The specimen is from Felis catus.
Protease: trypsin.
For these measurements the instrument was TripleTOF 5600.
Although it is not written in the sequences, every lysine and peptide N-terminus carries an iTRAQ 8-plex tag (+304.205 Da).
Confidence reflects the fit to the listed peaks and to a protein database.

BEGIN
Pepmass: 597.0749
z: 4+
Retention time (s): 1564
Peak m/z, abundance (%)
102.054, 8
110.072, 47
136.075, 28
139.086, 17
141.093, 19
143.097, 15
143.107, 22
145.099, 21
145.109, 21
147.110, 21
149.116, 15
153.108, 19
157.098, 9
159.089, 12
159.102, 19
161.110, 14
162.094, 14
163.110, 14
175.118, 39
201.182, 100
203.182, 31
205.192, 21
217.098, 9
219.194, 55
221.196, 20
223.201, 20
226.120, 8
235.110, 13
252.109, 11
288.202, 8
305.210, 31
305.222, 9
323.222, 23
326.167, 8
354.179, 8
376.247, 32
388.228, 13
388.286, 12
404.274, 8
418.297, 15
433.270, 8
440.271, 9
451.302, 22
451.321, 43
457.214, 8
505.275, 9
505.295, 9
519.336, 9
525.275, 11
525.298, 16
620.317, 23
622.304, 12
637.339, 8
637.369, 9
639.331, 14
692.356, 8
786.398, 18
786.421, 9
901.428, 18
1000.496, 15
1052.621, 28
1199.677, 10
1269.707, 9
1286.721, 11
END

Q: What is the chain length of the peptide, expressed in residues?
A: The peptide has 15 residues.

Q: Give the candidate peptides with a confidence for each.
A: AEDKFSVVDFNHNVR 99%

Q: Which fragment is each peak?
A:
mz,ion
175.118,y1
388.228,y3
525.298,y4
639.331,y5
786.398,y6
901.428,y7
1000.496,y8
376.247,b1
505.295,b2
620.317,b3
1052.621,b4
1199.677,b5
1286.721,b6
622.304,y5-NH3
1269.707,b6-NH3
102.054,Imm-E
110.072,Imm-H
305.210,cleaved tag